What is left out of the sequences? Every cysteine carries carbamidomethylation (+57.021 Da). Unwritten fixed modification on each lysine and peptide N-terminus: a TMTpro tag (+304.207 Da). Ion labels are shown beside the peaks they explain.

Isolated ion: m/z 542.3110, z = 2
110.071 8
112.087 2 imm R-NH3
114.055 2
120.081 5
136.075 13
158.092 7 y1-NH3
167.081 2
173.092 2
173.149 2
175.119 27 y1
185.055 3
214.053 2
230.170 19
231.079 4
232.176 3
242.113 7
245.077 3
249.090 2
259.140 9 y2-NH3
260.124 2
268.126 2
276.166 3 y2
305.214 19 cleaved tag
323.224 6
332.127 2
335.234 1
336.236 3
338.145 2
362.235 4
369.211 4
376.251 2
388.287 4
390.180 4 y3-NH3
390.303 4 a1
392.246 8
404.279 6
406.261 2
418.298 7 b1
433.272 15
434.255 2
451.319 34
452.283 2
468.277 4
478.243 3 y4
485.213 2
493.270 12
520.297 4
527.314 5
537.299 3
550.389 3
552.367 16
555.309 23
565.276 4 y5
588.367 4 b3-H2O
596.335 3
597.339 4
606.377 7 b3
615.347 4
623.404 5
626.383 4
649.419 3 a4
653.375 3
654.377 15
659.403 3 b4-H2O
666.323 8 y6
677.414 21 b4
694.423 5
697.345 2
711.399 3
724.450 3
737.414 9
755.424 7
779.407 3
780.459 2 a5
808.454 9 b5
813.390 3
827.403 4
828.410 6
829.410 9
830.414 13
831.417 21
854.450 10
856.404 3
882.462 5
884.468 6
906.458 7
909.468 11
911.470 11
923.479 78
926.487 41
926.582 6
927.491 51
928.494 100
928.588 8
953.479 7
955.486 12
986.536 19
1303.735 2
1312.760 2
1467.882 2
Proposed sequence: LTSAMTR
Confidence: probable
Modifications: only the fixed ones
Chemical formula: C39[13C]7H83N11[15N]2O14S
Calculated mass: 1082.6079 Da
Intensity explained: 16%
Backbone bonds with an ion: 6 of 6
From protein: Rho guanine nucleotide exchange factor 1 (Arhgef1, Q61210)
Position in protein: 709-715
Species: Mus musculus
Precursor neutral mass: 1082.607 Da

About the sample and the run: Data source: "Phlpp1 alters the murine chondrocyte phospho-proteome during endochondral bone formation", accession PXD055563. Organism: Mus musculus. Recorded for this sample: material: chondrocytes; extract: total protein (unenriched); fraction: 10. The digesting enzyme was trypsin. Mass spectrometer used: Orbitrap Fusion Lumos.